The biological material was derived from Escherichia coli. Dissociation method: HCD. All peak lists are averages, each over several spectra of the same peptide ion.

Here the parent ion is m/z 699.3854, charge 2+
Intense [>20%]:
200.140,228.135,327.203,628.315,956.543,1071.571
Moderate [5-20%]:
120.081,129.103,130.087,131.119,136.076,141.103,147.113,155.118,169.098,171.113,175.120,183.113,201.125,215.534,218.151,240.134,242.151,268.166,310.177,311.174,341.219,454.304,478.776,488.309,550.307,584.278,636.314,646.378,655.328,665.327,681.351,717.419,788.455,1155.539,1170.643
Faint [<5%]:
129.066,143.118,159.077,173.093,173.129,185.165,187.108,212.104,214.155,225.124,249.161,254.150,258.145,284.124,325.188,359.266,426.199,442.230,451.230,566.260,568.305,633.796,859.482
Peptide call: NLVDPAAAGTVIEK
Posterior probability: 0.99
Next best: none found
Formula: C61H104N16O21 | Calculated monoisotopic mass: 1396.7562 Da | Share of listed intensity explained: 61% | Bond coverage: 9 of 13 | Source protein: D-galactose/methyl-galactoside binding periplasmic protein MglB (mglB, P0AEE5) | Taxon: Escherichia coli
Labelled peaks:
200.140 → a2
228.135 → b2
956.543 → y10
327.203 → b3
1071.571 → y11
129.103 → y1-H2O
147.113 → y1
183.113 → internal TV-H2O
717.419 → y7
478.776 → y10++
788.455 → y8
240.134 → internal PAA
1170.643 → y12
646.378 → y6
310.177 → b3-NH3
141.103 → internal PA-CO
130.087 → y1-NH3
169.098 → internal PA
681.351 → b7
201.125 → internal TV
311.174 → internal PAAA
488.309 → y4
258.145 → y2-H2O
859.482 → y9
159.077 → internal GT
284.124 → internal DPA
173.129 → internal TV-CO
442.230 → b4
129.066 → internal AG